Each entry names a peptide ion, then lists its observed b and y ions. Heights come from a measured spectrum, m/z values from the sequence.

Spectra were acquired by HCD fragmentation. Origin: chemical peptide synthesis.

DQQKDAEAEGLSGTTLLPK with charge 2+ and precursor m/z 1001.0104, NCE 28
244.0928:20 (b2)
244.1656:100 (y2)
357.2496:21 (y3)
372.1514:22 (b3)
615.2733:19 (b5)
686.3104:9 (b6)
729.4505:6 (y7)
815.3530:9 (b7)
879.4677:6 (y17^2)
943.4969:9 (y18^2)
986.5881:28 (y10)
1115.6306:11 (y11)
1186.6677:24 (y12)
1315.7103:10 (y13)
1386.7474:10 (y14)
1501.7744:19 (y15)
1757.8552:11 (b17)